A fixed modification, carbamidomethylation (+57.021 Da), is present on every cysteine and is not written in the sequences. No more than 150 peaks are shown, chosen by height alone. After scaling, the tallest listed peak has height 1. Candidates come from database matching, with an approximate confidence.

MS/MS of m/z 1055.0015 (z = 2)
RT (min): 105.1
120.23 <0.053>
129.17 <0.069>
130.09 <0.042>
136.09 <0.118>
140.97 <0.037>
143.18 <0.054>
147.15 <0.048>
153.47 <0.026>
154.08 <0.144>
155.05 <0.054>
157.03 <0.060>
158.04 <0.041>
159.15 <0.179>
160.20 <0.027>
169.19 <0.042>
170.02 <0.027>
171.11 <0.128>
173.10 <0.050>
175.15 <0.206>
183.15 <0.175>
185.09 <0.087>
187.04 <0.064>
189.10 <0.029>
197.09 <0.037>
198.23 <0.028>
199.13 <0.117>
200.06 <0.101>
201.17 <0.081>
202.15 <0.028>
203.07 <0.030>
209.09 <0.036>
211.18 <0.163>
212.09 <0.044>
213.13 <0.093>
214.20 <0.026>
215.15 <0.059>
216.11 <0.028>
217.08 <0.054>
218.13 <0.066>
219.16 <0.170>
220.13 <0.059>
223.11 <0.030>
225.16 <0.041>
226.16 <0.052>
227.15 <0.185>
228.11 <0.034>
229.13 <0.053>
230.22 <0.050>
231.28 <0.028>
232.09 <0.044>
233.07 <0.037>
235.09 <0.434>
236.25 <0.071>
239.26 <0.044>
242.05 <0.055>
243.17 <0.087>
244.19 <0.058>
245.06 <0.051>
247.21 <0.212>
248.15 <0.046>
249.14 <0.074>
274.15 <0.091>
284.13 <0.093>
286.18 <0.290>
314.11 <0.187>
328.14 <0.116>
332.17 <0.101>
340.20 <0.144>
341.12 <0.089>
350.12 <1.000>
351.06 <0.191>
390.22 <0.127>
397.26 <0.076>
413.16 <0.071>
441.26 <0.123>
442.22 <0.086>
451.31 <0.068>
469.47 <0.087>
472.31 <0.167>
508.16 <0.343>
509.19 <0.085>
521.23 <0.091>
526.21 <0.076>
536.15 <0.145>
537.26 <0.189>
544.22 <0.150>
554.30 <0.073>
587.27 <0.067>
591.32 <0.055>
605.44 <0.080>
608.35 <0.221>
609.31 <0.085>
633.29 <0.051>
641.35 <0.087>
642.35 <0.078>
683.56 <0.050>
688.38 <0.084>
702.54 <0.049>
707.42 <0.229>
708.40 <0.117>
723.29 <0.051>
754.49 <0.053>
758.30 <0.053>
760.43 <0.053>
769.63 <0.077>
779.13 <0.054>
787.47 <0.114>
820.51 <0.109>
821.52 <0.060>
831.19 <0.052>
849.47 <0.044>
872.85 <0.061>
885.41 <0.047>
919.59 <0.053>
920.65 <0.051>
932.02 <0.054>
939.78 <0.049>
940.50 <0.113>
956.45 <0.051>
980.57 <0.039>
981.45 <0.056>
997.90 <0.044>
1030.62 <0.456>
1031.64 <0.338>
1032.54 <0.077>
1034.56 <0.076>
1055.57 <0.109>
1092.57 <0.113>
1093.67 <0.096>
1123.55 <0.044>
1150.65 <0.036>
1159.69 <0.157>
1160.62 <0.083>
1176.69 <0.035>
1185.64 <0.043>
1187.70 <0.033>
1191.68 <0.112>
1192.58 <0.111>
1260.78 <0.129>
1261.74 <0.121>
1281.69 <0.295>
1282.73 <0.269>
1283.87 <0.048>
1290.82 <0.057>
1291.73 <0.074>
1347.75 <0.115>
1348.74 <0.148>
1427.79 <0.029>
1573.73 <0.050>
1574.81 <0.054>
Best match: SM(ox)DWPESTEPLIVAFASGR
Confidence: 99%
Calculated monoisotopic mass: 2107.9885 Da
Precursor error: -0.0 ppm
Bonds covered: 15 of 18
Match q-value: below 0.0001
Organism: Mycolicibacterium smegmatis
Order taken from the database: S1-M2, P10-L11, A16-S17
Peak annotations: 120.23 is imm F; 159.15 is imm W; 175.15 is y1+; 215.15 is y2-NH3+; 217.08 is b2-H2O+; 232.09 is y2+; 235.09 is b2+; 332.17 is b3-H2O+; 350.12 is b3+; 351.06 is b3+ M+1; 390.22 is y4+; 508.16 is a4+; 536.15 is b4+; 537.26 is y5+; 591.32 is y6-NH3+; 608.35 is y6+; 609.31 is y6+ M+1; 633.29 is b5+; 707.42 is y7+; 708.40 is y7+ M+1; 787.47 is y15++; 820.51 is y8+; 821.52 is y8+ M+1; 849.47 is b7+; 1030.62 is y10+; 1031.64 is y10+ M+1; 1159.69 is y11+; 1160.62 is y11+ M+1; 1260.78 is y12+; 1261.74 is y12+ M+1; 1347.75 is y13+

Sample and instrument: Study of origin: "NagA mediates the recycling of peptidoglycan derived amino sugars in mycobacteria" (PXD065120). Sample species: Mycolicibacterium smegmatis. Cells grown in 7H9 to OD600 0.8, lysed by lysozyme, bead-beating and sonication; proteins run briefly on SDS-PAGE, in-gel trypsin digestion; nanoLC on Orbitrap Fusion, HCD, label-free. Experimental condition: material: whole cells; medium: Middlebrook 7H9; time: mid-exponential phase (OD600 0.8); genotype: wild type. Protease used: trypsin. Instrument | Orbitrap Fusion. Low-resolution MS/MS; allow 0.5 m/z on fragment masses.